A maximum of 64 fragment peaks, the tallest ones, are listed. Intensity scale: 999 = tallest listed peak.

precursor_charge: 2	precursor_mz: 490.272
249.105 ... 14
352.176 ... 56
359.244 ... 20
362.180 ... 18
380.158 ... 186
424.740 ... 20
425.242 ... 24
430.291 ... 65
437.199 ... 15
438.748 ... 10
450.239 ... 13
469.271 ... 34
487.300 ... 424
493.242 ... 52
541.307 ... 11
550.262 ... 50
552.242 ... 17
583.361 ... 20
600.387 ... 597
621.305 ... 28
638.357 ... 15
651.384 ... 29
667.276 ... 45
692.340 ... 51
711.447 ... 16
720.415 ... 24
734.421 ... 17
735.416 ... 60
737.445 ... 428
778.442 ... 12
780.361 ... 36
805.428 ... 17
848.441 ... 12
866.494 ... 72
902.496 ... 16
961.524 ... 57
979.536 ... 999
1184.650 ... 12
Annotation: 359.244 = y3 +AIR | 487.300 = y5 +GA | 600.387 = y6 +L | 737.445 = y7 +H | 866.494 = y8 +E | 380.158 = b3 +(+42.01)-AEH | 493.242 = b4 +L | 550.262 = b5 +G | 621.305 = b6 +A | 692.340 = b7 +A | 805.428 = b8 +I | 583.361 = y6-NH3 | 720.415 = y7-NH3 | 424.740 = y8-H2O 2+ | 425.242 = y8-NH3 2+ | 979.536 = precursor
Matches:
1) (+42.01)-AEHLGAAIR (99%)
Modifications: acetylation on the N-terminus
Molecular formula: C42H70N14O13
Monoisotopic mass: 978.5247 Da
Share of listed intensity explained: 84%
Bonds covered: 8 of 8

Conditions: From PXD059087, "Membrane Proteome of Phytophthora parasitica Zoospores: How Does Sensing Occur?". The analysed material came from Phytophthora nicotianae. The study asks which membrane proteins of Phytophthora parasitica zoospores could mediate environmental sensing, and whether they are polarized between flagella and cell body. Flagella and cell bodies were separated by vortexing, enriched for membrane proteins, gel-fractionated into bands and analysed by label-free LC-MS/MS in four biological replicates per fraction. Enzyme: trypsin. MS instrument: timsTOF Pro.